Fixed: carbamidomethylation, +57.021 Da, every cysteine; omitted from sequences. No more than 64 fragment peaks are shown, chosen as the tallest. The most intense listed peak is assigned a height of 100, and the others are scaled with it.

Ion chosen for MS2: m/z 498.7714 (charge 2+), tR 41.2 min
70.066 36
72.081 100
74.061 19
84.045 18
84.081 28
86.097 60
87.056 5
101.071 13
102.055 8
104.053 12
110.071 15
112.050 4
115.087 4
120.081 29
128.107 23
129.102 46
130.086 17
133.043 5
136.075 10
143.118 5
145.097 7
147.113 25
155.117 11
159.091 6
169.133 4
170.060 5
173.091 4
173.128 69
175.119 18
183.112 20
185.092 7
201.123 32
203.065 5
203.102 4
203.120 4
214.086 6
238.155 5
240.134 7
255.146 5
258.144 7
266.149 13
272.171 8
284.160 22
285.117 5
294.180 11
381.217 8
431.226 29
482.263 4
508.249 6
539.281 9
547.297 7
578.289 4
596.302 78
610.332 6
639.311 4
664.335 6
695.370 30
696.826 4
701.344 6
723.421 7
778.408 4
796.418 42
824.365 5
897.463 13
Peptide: VTTVGGTSFK
How sure: very high, 99%
Other possibilities: none found
Modifications: none
Molecular formula: C44H73N11O15
Monoisotopic mass: 995.5288 Da
Mass error: -0.5 ppm
Intensity explained: 60%
Bond coverage: 8 of 9
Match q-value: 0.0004
What each peak is: 72.081 imm V | 74.061 imm T | 84.081 imm K-NH3 | 120.081 imm F | 129.102 y1-H2O+ | 130.086 y1-NH3+ | 147.113 y1+ | 173.128 a2+ | 183.112 b2-H2O+ | 185.092 internal TT-H2O | 201.123 b2+ | 203.102 internal TT | 240.134 internal TVG-H2O | 258.144 internal TVG | 284.160 b3-H2O+ | 294.180 y2+ | 482.263 y4+ | 539.281 y5+ | 578.289 y6-H2O+ | 596.302 y6+ | 695.370 y7+ | 778.408 y8-H2O+ | 796.418 y8+ | 897.463 y9+

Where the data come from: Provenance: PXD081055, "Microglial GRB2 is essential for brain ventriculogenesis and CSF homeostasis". Taxonomy: Mus musculus. Cleaved with trypsin. Mass spectrometer Q Exactive Plus, fragmentation HCD.